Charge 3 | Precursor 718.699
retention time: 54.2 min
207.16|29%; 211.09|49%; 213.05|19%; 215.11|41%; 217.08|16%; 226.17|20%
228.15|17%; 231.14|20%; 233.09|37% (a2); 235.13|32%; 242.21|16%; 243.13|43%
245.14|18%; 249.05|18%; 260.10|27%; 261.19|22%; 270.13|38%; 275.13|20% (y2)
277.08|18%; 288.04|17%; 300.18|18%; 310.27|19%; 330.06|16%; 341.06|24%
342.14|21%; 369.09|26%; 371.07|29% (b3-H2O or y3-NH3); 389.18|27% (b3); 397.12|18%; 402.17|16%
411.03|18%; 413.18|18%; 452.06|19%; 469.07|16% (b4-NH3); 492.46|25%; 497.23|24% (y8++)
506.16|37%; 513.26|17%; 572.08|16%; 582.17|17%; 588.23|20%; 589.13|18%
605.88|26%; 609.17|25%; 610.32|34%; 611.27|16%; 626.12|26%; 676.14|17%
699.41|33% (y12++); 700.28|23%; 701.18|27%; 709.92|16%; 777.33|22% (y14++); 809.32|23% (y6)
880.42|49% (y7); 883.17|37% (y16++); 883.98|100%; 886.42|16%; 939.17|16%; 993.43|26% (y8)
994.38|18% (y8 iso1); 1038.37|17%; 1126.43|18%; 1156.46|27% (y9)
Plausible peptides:
#1 EMQPDGVGALYLAYEELKK	0.99
PTMs: none
Theoretical neutral mass: 2153.0715 Da
Share of listed intensity explained: 25%
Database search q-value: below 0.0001
Protein match: Exodeoxyribonuclease 7 large subunit (xseA, P54521)
Location: 100-118
Protein's organism: Bacillus subtilis

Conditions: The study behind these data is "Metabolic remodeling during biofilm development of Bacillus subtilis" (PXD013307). The sample originates from Bacillus subtilis subsp. subtilis NCIB 3610 = ATCC 6051 = DSM 10. Experimental condition: strain: NCIB 3610; material: pellicle biofilm cells; time: 28 h. Proteolysis: trypsin. How were the ions fragmented? By HCD. The fragment scans are low resolution (about ±0.5 m/z).